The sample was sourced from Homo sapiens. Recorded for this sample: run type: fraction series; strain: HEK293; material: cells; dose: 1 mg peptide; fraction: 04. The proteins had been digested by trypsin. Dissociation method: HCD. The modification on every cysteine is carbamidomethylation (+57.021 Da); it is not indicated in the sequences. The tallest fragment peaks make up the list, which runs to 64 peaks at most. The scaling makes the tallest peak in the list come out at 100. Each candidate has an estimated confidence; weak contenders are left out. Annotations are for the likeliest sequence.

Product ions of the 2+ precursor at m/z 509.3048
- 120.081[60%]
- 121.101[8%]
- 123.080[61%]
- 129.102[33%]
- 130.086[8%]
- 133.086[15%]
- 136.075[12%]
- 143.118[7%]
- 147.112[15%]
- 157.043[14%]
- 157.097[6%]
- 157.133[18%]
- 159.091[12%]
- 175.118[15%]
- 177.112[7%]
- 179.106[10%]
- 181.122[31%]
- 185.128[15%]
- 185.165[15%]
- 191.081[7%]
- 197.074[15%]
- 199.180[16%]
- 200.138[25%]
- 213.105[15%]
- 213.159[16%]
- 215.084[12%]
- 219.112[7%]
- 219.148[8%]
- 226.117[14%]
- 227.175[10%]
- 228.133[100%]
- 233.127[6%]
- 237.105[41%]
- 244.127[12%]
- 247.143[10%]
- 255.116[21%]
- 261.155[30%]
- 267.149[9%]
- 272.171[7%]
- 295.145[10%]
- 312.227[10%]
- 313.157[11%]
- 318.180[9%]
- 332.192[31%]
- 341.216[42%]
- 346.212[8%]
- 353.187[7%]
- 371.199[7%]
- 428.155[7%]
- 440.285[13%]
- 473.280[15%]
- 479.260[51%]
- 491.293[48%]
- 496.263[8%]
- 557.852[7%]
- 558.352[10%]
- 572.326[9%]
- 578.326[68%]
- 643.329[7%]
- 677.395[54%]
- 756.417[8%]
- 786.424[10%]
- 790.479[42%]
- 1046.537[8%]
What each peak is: 147.11 y1 | 261.16 y2 | 332.19 y3 | 479.26 y4 | 578.33 y5 | 677.40 y6 | 790.48 y7 | 228.13 b2 | 341.22 b3 | 440.29 b4 | 129.10 y1-H2O | 130.09 y1-NH3 | 244.13 y2-NH3 | 200.14 a2 | 185.17 int. LV-CO | 199.18 int. IL-CO | 213.16 int. LV | 219.11 int. FA | 219.15 int. VF-CO | 227.18 int. IL | 247.14 int. VF | 312.23 int. LVV | 318.18 int. VFA | 346.21 int. VVF | 120.08 imm(F)
Shortlist: {"(+43.01)-AILVVFANK": "99%"}
Mods: carbamylation on the N-terminus
Molecular formula: C48H80N12O12
Intensity explained: 56%
Backbone bonds with an ion: 7 of 8
Protein match: ADP-ribosylation factor-like protein 1 (ARL1, P40616)
Neutral mass: 1016.595 Da
Order taken from the database: A1-I2